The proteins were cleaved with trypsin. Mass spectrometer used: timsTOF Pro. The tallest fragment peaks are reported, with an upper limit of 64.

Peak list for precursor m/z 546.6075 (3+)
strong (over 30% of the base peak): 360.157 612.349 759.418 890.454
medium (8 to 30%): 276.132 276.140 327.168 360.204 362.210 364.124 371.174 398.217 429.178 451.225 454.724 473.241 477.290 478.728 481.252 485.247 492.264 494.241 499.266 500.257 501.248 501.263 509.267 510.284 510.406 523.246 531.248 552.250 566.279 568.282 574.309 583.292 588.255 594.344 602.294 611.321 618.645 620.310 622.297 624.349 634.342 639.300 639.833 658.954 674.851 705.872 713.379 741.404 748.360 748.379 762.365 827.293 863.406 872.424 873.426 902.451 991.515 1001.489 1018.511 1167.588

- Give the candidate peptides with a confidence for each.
  DPFLFQMFIHSQK
How sure: secure

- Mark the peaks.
  b3+ = 360.157 | y3+ = 362.210 | internal FIH = 398.217 | b4+ = 473.241 | y4-H2O+ = 481.252 | y4+ = 499.266 | y8-NH3++ = 501.248 | y9++ = 583.292 | y5-H2O+ = 594.344 | b5-H2O+ = 602.294 | y5+ = 612.349 | b5+ = 620.310 | y10++ = 639.833 | y11++ = 713.379 | y6-H2O+ = 741.404 | b6+ = 748.360 | y6+ = 759.418 | y7-NH3+ = 873.426 | y7+ = 890.454 | y8-NH3+ = 1001.489 | y8+ = 1018.511

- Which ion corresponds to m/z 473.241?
  Identity of m/z 473.241: b4+ - the first 4 residues (DPFL), charge 1+.

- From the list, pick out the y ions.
  y3, y4, y5, y6, y7, y8, y9, y10 and y11.

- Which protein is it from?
  Catalase (EDS130_LOCUS14906, A0A814GUE2, Adineta ricciae), residues 172 to 184 (other genes whose proteins hold it: 17).

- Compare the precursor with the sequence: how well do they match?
  By calculation the m/z is 546.6097, which means an error of -4.0 ppm.